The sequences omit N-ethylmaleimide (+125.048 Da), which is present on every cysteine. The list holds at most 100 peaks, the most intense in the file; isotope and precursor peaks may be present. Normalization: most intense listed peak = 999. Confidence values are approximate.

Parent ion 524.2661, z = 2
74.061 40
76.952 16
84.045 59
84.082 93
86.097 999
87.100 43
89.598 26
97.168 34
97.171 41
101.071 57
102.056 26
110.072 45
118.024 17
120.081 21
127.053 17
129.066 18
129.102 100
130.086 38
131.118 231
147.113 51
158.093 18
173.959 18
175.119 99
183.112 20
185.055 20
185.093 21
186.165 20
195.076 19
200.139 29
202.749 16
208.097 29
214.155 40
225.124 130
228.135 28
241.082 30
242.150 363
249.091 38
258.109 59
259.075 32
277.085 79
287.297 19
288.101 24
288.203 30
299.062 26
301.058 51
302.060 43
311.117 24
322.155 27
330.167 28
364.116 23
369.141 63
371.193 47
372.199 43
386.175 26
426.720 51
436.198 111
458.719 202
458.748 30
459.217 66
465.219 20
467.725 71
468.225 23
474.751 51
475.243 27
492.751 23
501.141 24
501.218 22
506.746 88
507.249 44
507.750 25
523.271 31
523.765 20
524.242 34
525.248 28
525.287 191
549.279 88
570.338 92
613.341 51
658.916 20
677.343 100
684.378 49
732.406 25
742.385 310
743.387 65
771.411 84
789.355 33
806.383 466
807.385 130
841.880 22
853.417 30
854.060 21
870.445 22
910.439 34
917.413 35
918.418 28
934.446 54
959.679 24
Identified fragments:
| m/z | ion |
|---|---|
| 86.097 | immonium L/I |
| 806.383 | y(6)+ |
| 242.150 | b(2)+ |
| 742.385 | y(6)-CH4SO+ |
| 458.719 | y(7)-H2O++ |
| 225.124 | b(2)-NH3+ |
| 807.385 | y(6)+ 13C |
| 436.198 | y(3)+ |
| 677.343 | y(5)+ |
| 175.119 | y(1)+ |
| 549.279 | y(4)+ |
| 467.725 | y(7)++ |
| 459.217 | y(7)-H2O++ 13C |
| 743.387 | y(6)-CH4SO+ 13C |
| 258.109 | internal QE |
| 84.045 | immonium E-H2O |
| 101.071 | immonium Q |
| 934.446 | y(7)+ |
| 613.341 | y(5)-CH4SO+ |
| 371.193 | b(3)+ |
| 372.199 | y(3)-CH4SO+ |
| 87.100 | immonium L/I 13C |
| 214.155 | a(2)+ |
| 917.413 | y(7)-NH3+ |
| 789.355 | y(6)-NH3+ |
| 200.139 | internal LN-CO |
| 918.418 | y(7)-NH3+ 13C |
| 228.135 | internal LN |
| 322.155 | y(2)+ |
| 102.056 | immonium E |
| 468.225 | y(7)++ 13C |
| 870.445 | y(7)-CH4SO+ |
| 158.093 | y(1)-NH3+ |
Best candidate: IQEQLNM[+15.9949]R
How sure: high
Mods: oxidation on M7
Precursor error: -0.2 ppm
Intensity explained: 60%
Bonds covered: 7 of 7
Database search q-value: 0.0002
Observed mass: 1046.518 Da

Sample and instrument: This sample is of Drosophila melanogaster origin. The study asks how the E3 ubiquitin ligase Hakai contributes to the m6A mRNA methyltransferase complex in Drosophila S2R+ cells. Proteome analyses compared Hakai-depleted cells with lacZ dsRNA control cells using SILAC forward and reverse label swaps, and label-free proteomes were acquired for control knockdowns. The sample: strain: S2R+; material: cells; genotype: control knockdown (lacZ dsRNA). Digestion of the proteins employed trypsin. Acquired on Q Exactive Plus with HCD.